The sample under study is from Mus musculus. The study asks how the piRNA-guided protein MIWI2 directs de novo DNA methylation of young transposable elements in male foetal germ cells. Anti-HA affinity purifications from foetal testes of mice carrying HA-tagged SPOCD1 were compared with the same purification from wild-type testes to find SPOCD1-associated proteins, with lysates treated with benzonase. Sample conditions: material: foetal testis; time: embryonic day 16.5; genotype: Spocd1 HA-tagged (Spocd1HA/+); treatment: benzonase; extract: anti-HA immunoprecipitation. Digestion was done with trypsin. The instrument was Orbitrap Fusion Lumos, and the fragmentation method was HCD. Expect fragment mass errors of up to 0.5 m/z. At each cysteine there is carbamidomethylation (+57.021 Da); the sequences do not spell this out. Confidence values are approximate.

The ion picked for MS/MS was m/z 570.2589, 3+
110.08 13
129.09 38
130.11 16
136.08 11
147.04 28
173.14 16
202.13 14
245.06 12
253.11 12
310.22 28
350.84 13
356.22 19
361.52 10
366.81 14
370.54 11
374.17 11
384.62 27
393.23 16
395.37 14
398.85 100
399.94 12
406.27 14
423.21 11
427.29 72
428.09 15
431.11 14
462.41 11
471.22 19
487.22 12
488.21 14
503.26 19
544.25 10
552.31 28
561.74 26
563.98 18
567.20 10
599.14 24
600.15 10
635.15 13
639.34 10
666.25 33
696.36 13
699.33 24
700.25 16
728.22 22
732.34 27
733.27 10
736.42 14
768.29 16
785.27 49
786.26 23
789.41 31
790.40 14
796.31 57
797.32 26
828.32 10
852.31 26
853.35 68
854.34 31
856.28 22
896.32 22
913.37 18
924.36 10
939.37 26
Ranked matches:
1. AFHDQEGAGPM[Oxidation]EIYK [confident]
PTMs: oxidation on M11
Formula: C75H109N19O25S
Mass error: -0.8 ppm
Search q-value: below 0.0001
Protein match: DNA (cytosine-5)-methyltransferase 3-like (Dnmt3l, Q9CWR8)
Protein positions: 200-214
Protein's organism: Mus musculus
Observed mass: 1707.755 Da
Residues whose order the peaks leave open: A1-D4
Annotation: 110.08 (H immonium) | 129.09 (y1-H2O) | 136.08 (Y immonium) | 147.04 (y1) | 310.22 (y2) | 393.23 (b7 2+) | 398.85 (y6 2+) | 423.21 (y3) | 427.29 (y7 2+) | 471.22 (b4) | 552.31 (y4) | 599.14 (b5) | 600.15 (b5 isotope) | 699.33 (y5) | 728.22 (b6) | 785.27 (b7) | 786.26 (b7 isotope) | 796.31 (y6) | 797.32 (y6 isotope) | 853.35 (y7) | 854.34 (y7 isotope) | 856.28 (b8) | 913.37 (b9) | 924.36 (y8)